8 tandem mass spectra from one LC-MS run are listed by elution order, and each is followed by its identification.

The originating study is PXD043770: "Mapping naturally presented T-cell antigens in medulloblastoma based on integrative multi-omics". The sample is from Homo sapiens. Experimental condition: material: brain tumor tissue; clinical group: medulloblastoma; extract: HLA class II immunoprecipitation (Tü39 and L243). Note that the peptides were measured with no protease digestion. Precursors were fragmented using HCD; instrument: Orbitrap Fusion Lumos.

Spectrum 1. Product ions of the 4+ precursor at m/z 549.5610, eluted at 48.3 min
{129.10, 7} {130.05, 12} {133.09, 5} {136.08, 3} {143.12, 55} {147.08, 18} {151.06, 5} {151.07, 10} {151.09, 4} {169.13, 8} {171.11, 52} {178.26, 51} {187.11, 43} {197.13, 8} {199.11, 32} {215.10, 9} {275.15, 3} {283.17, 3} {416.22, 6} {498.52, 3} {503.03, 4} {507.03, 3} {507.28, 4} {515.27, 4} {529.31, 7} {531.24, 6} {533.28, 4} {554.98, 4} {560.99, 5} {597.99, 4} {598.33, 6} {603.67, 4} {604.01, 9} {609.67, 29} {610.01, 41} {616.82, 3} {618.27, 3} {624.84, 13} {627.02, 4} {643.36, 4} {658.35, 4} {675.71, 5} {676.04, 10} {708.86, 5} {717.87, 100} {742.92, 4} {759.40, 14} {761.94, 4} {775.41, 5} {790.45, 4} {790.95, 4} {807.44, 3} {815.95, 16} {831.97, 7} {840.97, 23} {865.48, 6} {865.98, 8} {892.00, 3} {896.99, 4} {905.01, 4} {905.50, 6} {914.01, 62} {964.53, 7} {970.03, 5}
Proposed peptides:
  AVPTPVITWRKVTKSPEGTQ (0.90)
Elemental formula: C99H163N27O29
Error: +1.8 ppm
Protein match: Insulin-like growth factor-binding protein-like 1 (IGFBPL1, Q8WX77)
Taxon: Homo sapiens
Order not fixed by the main ion series: A1-V2, T8-K14, P16-T19
Labelled peaks:
{129.10, 7}[unknown] {130.05, 12}[y1-NH3] {133.09, 5}[unknown] {136.08, 3}[unknown] {143.12, 55}[a2] {147.08, 18}[y1] {151.06, 5}[unknown] {151.07, 10}[unknown] {151.09, 4}[unknown] {169.13, 8}[unknown] {171.11, 52}[b2] {178.26, 51}[unknown] {187.11, 43}[unknown] {197.13, 8}[unknown] {199.11, 32}[unknown] {215.10, 9}[unknown] {275.15, 3}[unknown] {283.17, 3}[unknown] {416.22, 6}[unknown] {498.52, 3}[unknown] {503.03, 4}[unknown] {507.03, 3}[y18++++] {507.28, 4}[y18++++ isotope] {515.27, 4}[unknown] {529.31, 7}[unknown] {531.24, 6}[y5] {533.28, 4}[unknown] {554.98, 4}[unknown] {560.99, 5}[unknown] {597.99, 4}[unknown] {598.33, 6}[unknown] {603.67, 4}[unknown] {604.01, 9}[unknown] {609.67, 29}[y16+++] {610.01, 41}[y16+++ isotope] {616.82, 3}[unknown] {618.27, 3}[y6] {624.84, 13}[unknown] {627.02, 4}[unknown] {643.36, 4}[y17+++] {658.35, 4}[unknown] {675.71, 5}[y18+++] {676.04, 10}[y18+++ isotope] {708.86, 5}[unknown] {717.87, 100}[unknown] {742.92, 4}[unknown] {759.40, 14}[y13++] {761.94, 4}[unknown] {775.41, 5}[unknown] {790.45, 4}[unknown] {790.95, 4}[unknown] {807.44, 3}[y14-NH3++] {815.95, 16}[y14++] {831.97, 7}[unknown] {840.97, 23}[unknown] {865.48, 6}[y15++] {865.98, 8}[y15++ isotope] {892.00, 3}[unknown] {896.99, 4}[unknown] {905.01, 4}[y16-H2O++] {905.50, 6}[y16-NH3++] {914.01, 62}[y16++] {964.53, 7}[y17++] {970.03, 5}[unknown]

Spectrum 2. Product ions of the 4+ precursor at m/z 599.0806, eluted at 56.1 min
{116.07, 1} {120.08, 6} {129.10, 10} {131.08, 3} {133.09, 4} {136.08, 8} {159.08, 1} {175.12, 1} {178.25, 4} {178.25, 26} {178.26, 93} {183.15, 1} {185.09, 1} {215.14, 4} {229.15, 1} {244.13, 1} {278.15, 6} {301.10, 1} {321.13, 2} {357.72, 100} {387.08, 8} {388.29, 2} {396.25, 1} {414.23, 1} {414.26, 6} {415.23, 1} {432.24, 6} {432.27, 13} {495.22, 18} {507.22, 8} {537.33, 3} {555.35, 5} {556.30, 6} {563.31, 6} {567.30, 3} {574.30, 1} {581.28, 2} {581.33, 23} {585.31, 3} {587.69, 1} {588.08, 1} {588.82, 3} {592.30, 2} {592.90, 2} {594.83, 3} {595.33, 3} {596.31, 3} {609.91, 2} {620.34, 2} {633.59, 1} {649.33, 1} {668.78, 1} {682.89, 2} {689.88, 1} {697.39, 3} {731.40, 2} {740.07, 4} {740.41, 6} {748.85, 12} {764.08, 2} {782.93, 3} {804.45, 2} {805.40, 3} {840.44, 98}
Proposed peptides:
  SAEELRQRLAPLAEDVRGNLR (0.90)
Elemental formula: C100H173N35O33
Error: -0.1 ppm
Protein match: Apolipoprotein A-IV (APOA4, P06727)
Taxon: Homo sapiens
Order not fixed by the main ion series: S1-A2, E3-A10, P11-L12, A13-E14, V16-L20
Labelled peaks:
{116.07, 1}[unknown] {120.08, 6}[unknown] {129.10, 10}[unknown] {131.08, 3}[a2] {133.09, 4}[unknown] {136.08, 8}[unknown] {159.08, 1}[b2] {175.12, 1}[y1] {178.25, 4}[unknown] {178.25, 26}[unknown] {178.26, 93}[unknown] {183.15, 1}[unknown] {185.09, 1}[unknown] {215.14, 4}[unknown] {229.15, 1}[unknown] {244.13, 1}[unknown] {278.15, 6}[unknown] {301.10, 1}[unknown] {321.13, 2}[unknown] {357.72, 100}[y6++] {387.08, 8}[unknown] {388.29, 2}[unknown] {396.25, 1}[unknown] {414.23, 1}[unknown] {414.26, 6}[unknown] {415.23, 1}[y7++] {432.24, 6}[unknown] {432.27, 13}[unknown] {495.22, 18}[unknown] {507.22, 8}[unknown] {537.33, 3}[unknown] {555.35, 5}[unknown] {556.30, 6}[unknown] {563.31, 6}[unknown] {567.30, 3}[unknown] {574.30, 1}[unknown] {581.28, 2}[unknown] {581.33, 23}[unknown] {585.31, 3}[unknown] {587.69, 1}[unknown] {588.08, 1}[unknown] {588.82, 3}[unknown] {592.30, 2}[unknown] {592.90, 2}[unknown] {594.83, 3}[precursor-NH3++++] {595.33, 3}[unknown] {596.31, 3}[unknown] {609.91, 2}[unknown] {620.34, 2}[y11++] {633.59, 1}[unknown] {649.33, 1}[unknown] {668.78, 1}[unknown] {682.89, 2}[b12++] {689.88, 1}[unknown] {697.39, 3}[unknown] {731.40, 2}[unknown] {740.07, 4}[unknown] {740.41, 6}[b20+++] {748.85, 12}[unknown] {764.08, 2}[unknown] {782.93, 3}[b14++] {804.45, 2}[unknown] {805.40, 3}[unknown] {840.44, 98}[b15++]

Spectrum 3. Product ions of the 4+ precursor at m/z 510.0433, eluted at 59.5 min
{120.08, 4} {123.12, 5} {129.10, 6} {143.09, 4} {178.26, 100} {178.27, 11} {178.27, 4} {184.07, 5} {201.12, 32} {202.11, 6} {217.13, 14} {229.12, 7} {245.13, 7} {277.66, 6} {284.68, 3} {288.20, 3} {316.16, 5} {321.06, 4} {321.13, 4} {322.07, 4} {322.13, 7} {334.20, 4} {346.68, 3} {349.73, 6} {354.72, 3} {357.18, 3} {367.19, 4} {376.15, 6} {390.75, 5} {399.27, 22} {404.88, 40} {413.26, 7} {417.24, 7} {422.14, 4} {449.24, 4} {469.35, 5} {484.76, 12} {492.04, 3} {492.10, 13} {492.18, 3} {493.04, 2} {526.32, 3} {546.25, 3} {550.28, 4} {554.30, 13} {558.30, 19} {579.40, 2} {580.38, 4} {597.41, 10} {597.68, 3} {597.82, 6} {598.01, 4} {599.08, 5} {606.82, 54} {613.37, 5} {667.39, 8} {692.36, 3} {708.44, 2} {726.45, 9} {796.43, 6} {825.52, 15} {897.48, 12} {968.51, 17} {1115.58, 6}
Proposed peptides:
  DLQKKLVPFATELHERL (0.99)
Elemental formula: C93H153N25O26
Error: +1.1 ppm
Protein match: Apolipoprotein A-IV (APOA4, P06727)
Taxon: Homo sapiens
Order not fixed by the main ion series: D1-L2, R16-L17
Labelled peaks:
{120.08, 4}[imm. F] {123.12, 5}[unknown] {129.10, 6}[unknown] {143.09, 4}[unknown] {178.26, 100}[unknown] {178.27, 11}[unknown] {178.27, 4}[unknown] {184.07, 5}[unknown] {201.12, 32}[a2] {202.11, 6}[unknown] {217.13, 14}[internal-PF-CO] {229.12, 7}[b2] {245.13, 7}[internal-PF] {277.66, 6}[y4++] {284.68, 3}[unknown] {288.20, 3}[y2] {316.16, 5}[internal-PFA] {321.06, 4}[unknown] {321.13, 4}[unknown] {322.07, 4}[unknown] {322.13, 7}[unknown] {334.20, 4}[y5++] {346.68, 3}[unknown] {349.73, 6}[unknown] {354.72, 3}[b6-H2O++] {357.18, 3}[b3] {367.19, 4}[unknown] {376.15, 6}[unknown] {390.75, 5}[unknown] {399.27, 22}[unknown] {404.88, 40}[y10+++] {413.26, 7}[b7++] {417.24, 7}[y3] {422.14, 4}[unknown] {449.24, 4}[y7++] {469.35, 5}[internal-KKLV] {484.76, 12}[y8++] {492.04, 3}[unknown] {492.10, 13}[unknown] {492.18, 3}[unknown] {493.04, 2}[unknown] {526.32, 3}[b9-H2O++] {546.25, 3}[internal-PFATE] {550.28, 4}[unknown] {554.30, 13}[y4] {558.30, 19}[y9++] {579.40, 2}[unknown] {580.38, 4}[unknown] {597.41, 10}[unknown] {597.68, 3}[unknown] {597.82, 6}[y10-H2O++] {598.01, 4}[unknown] {599.08, 5}[unknown] {606.82, 54}[y10++] {613.37, 5}[b5] {667.39, 8}[y5] {692.36, 3}[unknown] {708.44, 2}[b6-H2O] {726.45, 9}[b6] {796.43, 6}[y6] {825.52, 15}[b7] {897.48, 12}[y7] {968.51, 17}[y8] {1115.58, 6}[y9]

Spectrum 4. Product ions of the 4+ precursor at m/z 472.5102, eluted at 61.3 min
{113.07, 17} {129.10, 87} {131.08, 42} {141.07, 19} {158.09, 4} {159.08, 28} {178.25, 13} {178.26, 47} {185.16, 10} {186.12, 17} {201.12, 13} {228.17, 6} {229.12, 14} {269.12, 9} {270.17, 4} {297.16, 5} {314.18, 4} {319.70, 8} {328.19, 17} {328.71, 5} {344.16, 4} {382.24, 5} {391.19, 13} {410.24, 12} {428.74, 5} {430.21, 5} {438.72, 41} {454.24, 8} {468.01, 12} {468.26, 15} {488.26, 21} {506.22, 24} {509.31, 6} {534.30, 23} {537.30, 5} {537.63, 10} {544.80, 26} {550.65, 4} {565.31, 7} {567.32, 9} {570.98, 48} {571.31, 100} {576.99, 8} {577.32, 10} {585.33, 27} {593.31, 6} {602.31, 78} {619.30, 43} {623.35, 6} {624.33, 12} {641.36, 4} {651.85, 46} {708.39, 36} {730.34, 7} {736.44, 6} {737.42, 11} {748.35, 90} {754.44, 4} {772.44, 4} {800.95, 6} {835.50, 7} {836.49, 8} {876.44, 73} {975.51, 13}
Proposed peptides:
  GTQGKIVDLVKELDRDT (0.99)
Elemental formula: C80H139N23O29
Error: +0.4 ppm
Protein match: Alpha-1-antitrypsin (SERPINA1, P01009)
Taxon: Homo sapiens
Order not fixed by the main ion series: G1-T2, R15-T17
Labelled peaks:
{113.07, 17}[unknown] {129.10, 87}[unknown] {131.08, 42}[a2] {141.07, 19}[b2-H2O] {158.09, 4}[unknown] {159.08, 28}[b2] {178.25, 13}[unknown] {178.26, 47}[unknown] {185.16, 10}[unknown] {186.12, 17}[internal-GK] {201.12, 13}[internal-DL-CO] {228.17, 6}[internal-VK] {229.12, 14}[internal-DL] {269.12, 9}[b3-H2O] {270.17, 4}[unknown] {297.16, 5}[unknown] {314.18, 4}[internal-QGK] {319.70, 8}[unknown] {328.19, 17}[internal-IVD] {328.71, 5}[unknown] {344.16, 4}[b4] {382.24, 5}[unknown] {391.19, 13}[y3] {410.24, 12}[unknown] {428.74, 5}[unknown] {430.21, 5}[y7-NH3++] {438.72, 41}[y7++] {454.24, 8}[b5-H2O] {468.01, 12}[precursor-H2O++++] {468.26, 15}[precursor-NH3++++] {488.26, 21}[y8++] {506.22, 24}[y4] {509.31, 6}[unknown] {534.30, 23}[y14+++] {537.30, 5}[unknown] {537.63, 10}[unknown] {544.80, 26}[y9++] {550.65, 4}[unknown] {565.31, 7}[unknown] {567.32, 9}[b6-H2O] {570.98, 48}[unknown] {571.31, 100}[unknown] {576.99, 8}[y15+++] {577.32, 10}[y15+++ isotope] {585.33, 27}[b6] {593.31, 6}[y10-H2O++] {602.31, 78}[y10++] {619.30, 43}[y5] {623.35, 6}[unknown] {624.33, 12}[unknown] {641.36, 4}[unknown] {651.85, 46}[y11++] {708.39, 36}[y12++] {730.34, 7}[y6-H2O] {736.44, 6}[unknown] {737.42, 11}[unknown] {748.35, 90}[y6] {754.44, 4}[unknown] {772.44, 4}[y13++] {800.95, 6}[y14++] {835.50, 7}[unknown] {836.49, 8}[unknown] {876.44, 73}[y7] {975.51, 13}[y8]

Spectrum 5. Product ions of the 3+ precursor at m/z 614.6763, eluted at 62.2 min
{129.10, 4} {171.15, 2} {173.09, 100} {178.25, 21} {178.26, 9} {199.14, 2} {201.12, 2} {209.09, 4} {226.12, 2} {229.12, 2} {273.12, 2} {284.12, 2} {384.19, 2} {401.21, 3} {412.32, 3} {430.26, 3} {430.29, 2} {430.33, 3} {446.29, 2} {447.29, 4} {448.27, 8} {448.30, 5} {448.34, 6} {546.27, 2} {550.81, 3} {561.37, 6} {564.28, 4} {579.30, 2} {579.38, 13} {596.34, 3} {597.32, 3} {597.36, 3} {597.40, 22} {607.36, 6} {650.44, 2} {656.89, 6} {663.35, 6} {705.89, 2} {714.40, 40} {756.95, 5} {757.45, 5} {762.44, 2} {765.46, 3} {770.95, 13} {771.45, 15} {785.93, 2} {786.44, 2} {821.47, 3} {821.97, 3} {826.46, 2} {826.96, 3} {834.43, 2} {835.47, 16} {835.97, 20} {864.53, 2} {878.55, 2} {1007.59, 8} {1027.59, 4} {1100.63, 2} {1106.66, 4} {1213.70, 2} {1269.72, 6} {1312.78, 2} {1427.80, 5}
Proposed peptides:
  TGNKYVPRAILVDLEPG (0.99)
Elemental formula: C83H136N22O25
Error: +1.3 ppm
Protein match: Tubulin beta-2B chain (TUBB2B, Q9BVA1)
Taxon: Homo sapiens
Order not fixed by the main ion series: T1-N3, P7-I10, P16-G17
Labelled peaks:
{129.10, 4}[unknown] {171.15, 2}[unknown] {173.09, 100}[y2] {178.25, 21}[unknown] {178.26, 9}[unknown] {199.14, 2}[unknown] {201.12, 2}[internal-DL-CO] {209.09, 4}[unknown] {226.12, 2}[unknown] {229.12, 2}[internal-DL] {273.12, 2}[b3] {284.12, 2}[y3-H2O] {384.19, 2}[b4-NH3] {401.21, 3}[b4] {412.32, 3}[unknown] {430.26, 3}[unknown] {430.29, 2}[unknown] {430.33, 3}[unknown] {446.29, 2}[unknown] {447.29, 4}[unknown] {448.27, 8}[unknown] {448.30, 5}[unknown] {448.34, 6}[unknown] {546.27, 2}[b5-H2O] {550.81, 3}[b10++] {561.37, 6}[unknown] {564.28, 4}[b5] {579.30, 2}[unknown] {579.38, 13}[unknown] {596.34, 3}[unknown] {597.32, 3}[unknown] {597.36, 3}[unknown] {597.40, 22}[unknown] {607.36, 6}[b11++] {650.44, 2}[internal-PRAILV] {656.89, 6}[b12++] {663.35, 6}[b6] {705.89, 2}[b13-NH3++] {714.40, 40}[b13++] {756.95, 5}[unknown] {757.45, 5}[unknown] {762.44, 2}[b14-NH3++] {765.46, 3}[unknown] {770.95, 13}[b14++] {771.45, 15}[b14++ isotope] {785.93, 2}[unknown] {786.44, 2}[unknown] {821.47, 3}[unknown] {821.97, 3}[unknown] {826.46, 2}[b15-H2O++] {826.96, 3}[b15-NH3++] {834.43, 2}[unknown] {835.47, 16}[b15++] {835.97, 20}[b15++ isotope] {864.53, 2}[unknown] {878.55, 2}[unknown] {1007.59, 8}[unknown] {1027.59, 4}[unknown] {1100.63, 2}[b10] {1106.66, 4}[unknown] {1213.70, 2}[b11] {1269.72, 6}[unknown] {1312.78, 2}[b12] {1427.80, 5}[b13]

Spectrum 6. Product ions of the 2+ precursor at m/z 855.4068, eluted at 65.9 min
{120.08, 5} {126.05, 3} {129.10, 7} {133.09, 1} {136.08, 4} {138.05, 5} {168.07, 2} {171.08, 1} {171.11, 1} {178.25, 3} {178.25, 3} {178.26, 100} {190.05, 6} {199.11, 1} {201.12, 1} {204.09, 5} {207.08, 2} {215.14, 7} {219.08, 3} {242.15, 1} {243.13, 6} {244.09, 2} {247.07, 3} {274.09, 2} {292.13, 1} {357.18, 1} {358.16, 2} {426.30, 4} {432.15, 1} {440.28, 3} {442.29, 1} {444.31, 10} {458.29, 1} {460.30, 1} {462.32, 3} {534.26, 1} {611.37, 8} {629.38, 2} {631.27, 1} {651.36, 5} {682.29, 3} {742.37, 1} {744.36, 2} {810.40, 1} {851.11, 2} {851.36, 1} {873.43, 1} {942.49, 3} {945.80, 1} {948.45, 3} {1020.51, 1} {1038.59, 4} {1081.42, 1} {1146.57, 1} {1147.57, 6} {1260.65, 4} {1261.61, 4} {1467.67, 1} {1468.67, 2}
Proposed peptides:
  IEDGFSLKEQLQDMG (0.90)
Elemental formula: C73H116N18O27S
Error: +0.7 ppm
Protein match: Antithrombin-III (SERPINC1, P01008)
Taxon: Homo sapiens
Order not fixed by the main ion series: I1-E2, G4-L7, K8-Q10, Q12-D13, M14-G15
Labelled peaks:
{120.08, 5}[imm. F] {126.05, 3}[unknown] {129.10, 7}[unknown] {133.09, 1}[unknown] {136.08, 4}[unknown] {138.05, 5}[unknown] {168.07, 2}[unknown] {171.08, 1}[unknown] {171.11, 1}[unknown] {178.25, 3}[unknown] {178.25, 3}[unknown] {178.26, 100}[unknown] {190.05, 6}[unknown] {199.11, 1}[unknown] {201.12, 1}[unknown] {204.09, 5}[unknown] {207.08, 2}[y2] {215.14, 7}[a2] {219.08, 3}[unknown] {242.15, 1}[unknown] {243.13, 6}[b2] {244.09, 2}[unknown] {247.07, 3}[unknown] {274.09, 2}[unknown] {292.13, 1}[unknown] {357.18, 1}[unknown] {358.16, 2}[b3] {426.30, 4}[unknown] {432.15, 1}[y4-H2O] {440.28, 3}[unknown] {442.29, 1}[unknown] {444.31, 10}[unknown] {458.29, 1}[unknown] {460.30, 1}[unknown] {462.32, 3}[unknown] {534.26, 1}[unknown] {611.37, 8}[unknown] {629.38, 2}[unknown] {631.27, 1}[b6-H2O] {651.36, 5}[unknown] {682.29, 3}[unknown] {742.37, 1}[unknown] {744.36, 2}[b7-H2O] {810.40, 1}[unknown] {851.11, 2}[unknown] {851.36, 1}[unknown] {873.43, 1}[b8-NH3] {942.49, 3}[unknown] {945.80, 1}[unknown] {948.45, 3}[y8] {1020.51, 1}[unknown] {1038.59, 4}[unknown] {1081.42, 1}[unknown] {1146.57, 1}[unknown] {1147.57, 6}[b10] {1260.65, 4}[b11] {1261.61, 4}[unknown] {1467.67, 1}[y13] {1468.67, 2}[unknown]

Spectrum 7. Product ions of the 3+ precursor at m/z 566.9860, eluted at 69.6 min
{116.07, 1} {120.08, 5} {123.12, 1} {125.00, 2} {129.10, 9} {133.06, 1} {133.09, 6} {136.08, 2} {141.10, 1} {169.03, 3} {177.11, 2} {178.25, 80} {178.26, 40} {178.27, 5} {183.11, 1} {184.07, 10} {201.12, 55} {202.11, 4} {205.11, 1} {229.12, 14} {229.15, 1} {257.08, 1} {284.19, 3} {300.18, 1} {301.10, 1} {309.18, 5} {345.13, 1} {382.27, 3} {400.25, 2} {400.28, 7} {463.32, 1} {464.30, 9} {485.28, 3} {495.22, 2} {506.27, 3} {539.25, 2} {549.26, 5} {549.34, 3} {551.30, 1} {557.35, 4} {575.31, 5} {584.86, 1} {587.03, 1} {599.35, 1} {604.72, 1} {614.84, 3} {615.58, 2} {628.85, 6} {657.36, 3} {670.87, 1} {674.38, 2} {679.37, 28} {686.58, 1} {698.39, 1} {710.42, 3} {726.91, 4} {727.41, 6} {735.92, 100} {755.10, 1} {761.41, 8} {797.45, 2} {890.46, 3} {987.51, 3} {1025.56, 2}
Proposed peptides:
  DILTRLPESVERLTG (0.99)
Elemental formula: C73H127N21O25
Error: +2.9 ppm
Protein match: Flotillin-1 (FLOT1, O75955)
Taxon: Homo sapiens
Order not fixed by the main ion series: D1-I2, E11-G15
Labelled peaks:
{116.07, 1}[unknown] {120.08, 5}[unknown] {123.12, 1}[unknown] {125.00, 2}[unknown] {129.10, 9}[unknown] {133.06, 1}[unknown] {133.09, 6}[unknown] {136.08, 2}[unknown] {141.10, 1}[unknown] {169.03, 3}[unknown] {177.11, 2}[unknown] {178.25, 80}[unknown] {178.26, 40}[unknown] {178.27, 5}[unknown] {183.11, 1}[unknown] {184.07, 10}[unknown] {201.12, 55}[a2] {202.11, 4}[unknown] {205.11, 1}[unknown] {229.12, 14}[b2] {229.15, 1}[unknown] {257.08, 1}[unknown] {284.19, 3}[unknown] {300.18, 1}[b5++] {301.10, 1}[unknown] {309.18, 5}[unknown] {345.13, 1}[unknown] {382.27, 3}[unknown] {400.25, 2}[unknown] {400.28, 7}[unknown] {463.32, 1}[unknown] {464.30, 9}[unknown] {485.28, 3}[unknown] {495.22, 2}[unknown] {506.27, 3}[unknown] {539.25, 2}[unknown] {549.26, 5}[unknown] {549.34, 3}[unknown] {551.30, 1}[unknown] {557.35, 4}[unknown] {575.31, 5}[y5] {584.86, 1}[unknown] {587.03, 1}[unknown] {599.35, 1}[b5] {604.72, 1}[unknown] {614.84, 3}[unknown] {615.58, 2}[unknown] {628.85, 6}[y11++] {657.36, 3}[unknown] {670.87, 1}[unknown] {674.38, 2}[y6] {679.37, 28}[y12++] {686.58, 1}[unknown] {698.39, 1}[unknown] {710.42, 3}[unknown] {726.91, 4}[y13-H2O++] {727.41, 6}[y13-H2O++ isotope] {735.92, 100}[y13++] {755.10, 1}[unknown] {761.41, 8}[y7] {797.45, 2}[unknown] {890.46, 3}[y8] {987.51, 3}[y9] {1025.56, 2}[b9]

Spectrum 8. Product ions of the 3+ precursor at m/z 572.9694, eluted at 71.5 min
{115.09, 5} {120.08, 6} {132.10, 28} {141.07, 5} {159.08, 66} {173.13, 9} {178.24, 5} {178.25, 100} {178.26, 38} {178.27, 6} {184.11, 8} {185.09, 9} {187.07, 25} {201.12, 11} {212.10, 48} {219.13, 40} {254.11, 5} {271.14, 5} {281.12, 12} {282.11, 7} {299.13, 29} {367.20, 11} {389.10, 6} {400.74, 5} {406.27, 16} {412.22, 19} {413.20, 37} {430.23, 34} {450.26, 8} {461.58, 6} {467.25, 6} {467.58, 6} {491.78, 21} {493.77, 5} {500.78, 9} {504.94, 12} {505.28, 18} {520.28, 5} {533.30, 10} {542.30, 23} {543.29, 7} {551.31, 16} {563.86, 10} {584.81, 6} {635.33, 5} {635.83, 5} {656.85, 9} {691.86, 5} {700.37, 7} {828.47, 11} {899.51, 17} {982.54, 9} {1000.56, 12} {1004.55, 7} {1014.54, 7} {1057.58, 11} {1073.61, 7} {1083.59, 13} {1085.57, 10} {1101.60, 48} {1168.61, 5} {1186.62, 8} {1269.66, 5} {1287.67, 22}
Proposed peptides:
  DAPSNLRFLATTPNSL (0.90)
Elemental formula: C75H121N21O25
Error: +1.2 ppm
Protein match: Fibronectin (FN1, P02751)
Taxon: Homo sapiens
Order not fixed by the main ion series: D1-A2, P3-L9, P13-N14
Labelled peaks:
{115.09, 5}[unknown] {120.08, 6}[imm. F] {132.10, 28}[y1] {141.07, 5}[unknown] {159.08, 66}[a2] {173.13, 9}[unknown] {178.24, 5}[unknown] {178.25, 100}[unknown] {178.26, 38}[unknown] {178.27, 6}[unknown] {184.11, 8}[internal-PN-CO] {185.09, 9}[internal-PS] {187.07, 25}[b2] {201.12, 11}[y2-H2O] {212.10, 48}[internal-PN] {219.13, 40}[y2] {254.11, 5}[unknown] {271.14, 5}[unknown] {281.12, 12}[internal-PSN-H2O] {282.11, 7}[unknown] {299.13, 29}[internal-PSN] {367.20, 11}[unknown] {389.10, 6}[unknown] {400.74, 5}[unknown] {406.27, 16}[unknown] {412.22, 19}[y4-H2O] {413.20, 37}[y4-NH3] {430.23, 34}[y4] {450.26, 8}[unknown] {461.58, 6}[unknown] {467.25, 6}[unknown] {467.58, 6}[unknown] {491.78, 21}[unknown] {493.77, 5}[unknown] {500.78, 9}[unknown] {504.94, 12}[unknown] {505.28, 18}[unknown] {520.28, 5}[unknown] {533.30, 10}[unknown] {542.30, 23}[unknown] {543.29, 7}[b10++] {551.31, 16}[y10-H2O++] {563.86, 10}[unknown] {584.81, 6}[b11-H2O++] {635.33, 5}[b12-H2O++] {635.83, 5}[b12-H2O++ isotope] {656.85, 9}[unknown] {691.86, 5}[unknown] {700.37, 7}[unknown] {828.47, 11}[unknown] {899.51, 17}[unknown] {982.54, 9}[unknown] {1000.56, 12}[unknown] {1004.55, 7}[unknown] {1014.54, 7}[b9] {1057.58, 11}[a10] {1073.61, 7}[unknown] {1083.59, 13}[unknown] {1085.57, 10}[b10] {1101.60, 48}[y10-H2O] {1168.61, 5}[b11-H2O] {1186.62, 8}[b11] {1269.66, 5}[b12-H2O] {1287.67, 22}[b12]